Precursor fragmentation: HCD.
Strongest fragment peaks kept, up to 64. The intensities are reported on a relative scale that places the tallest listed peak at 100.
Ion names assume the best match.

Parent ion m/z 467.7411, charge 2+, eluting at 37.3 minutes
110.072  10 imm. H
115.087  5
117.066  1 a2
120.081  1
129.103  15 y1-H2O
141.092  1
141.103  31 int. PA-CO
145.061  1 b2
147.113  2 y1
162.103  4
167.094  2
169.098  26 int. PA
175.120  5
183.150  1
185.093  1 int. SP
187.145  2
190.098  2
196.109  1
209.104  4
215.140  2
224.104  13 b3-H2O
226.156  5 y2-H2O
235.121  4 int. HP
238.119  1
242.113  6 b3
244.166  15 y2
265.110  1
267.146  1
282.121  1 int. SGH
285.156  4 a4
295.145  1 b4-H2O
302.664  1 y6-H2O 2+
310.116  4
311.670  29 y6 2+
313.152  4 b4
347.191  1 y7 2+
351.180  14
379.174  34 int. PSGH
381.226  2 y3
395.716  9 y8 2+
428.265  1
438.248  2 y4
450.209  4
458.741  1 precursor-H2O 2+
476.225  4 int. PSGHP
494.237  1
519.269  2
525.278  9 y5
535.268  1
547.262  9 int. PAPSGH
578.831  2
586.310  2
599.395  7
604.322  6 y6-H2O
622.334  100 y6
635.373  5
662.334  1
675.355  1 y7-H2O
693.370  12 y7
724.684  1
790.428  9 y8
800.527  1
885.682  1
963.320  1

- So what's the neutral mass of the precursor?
  Computed: 933.468 Da. Method: (m/z − 1.00728) × 2.

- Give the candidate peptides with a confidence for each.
  GSPAPSGHPK
How sure: 99%
Other possibilities: none

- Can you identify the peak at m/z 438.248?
  The peak at m/z 438.248 comes from y4, that is, the last 4 residues (GHPK), charge 1+.

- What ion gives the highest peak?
  You are looking at y6 at m/z 622.334, which corresponds to the last 6 residues (PSGHPK), charge 1+.

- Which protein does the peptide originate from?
  Opioid growth factor receptor (OGFR, Q9NZT2), residues 483 to 492.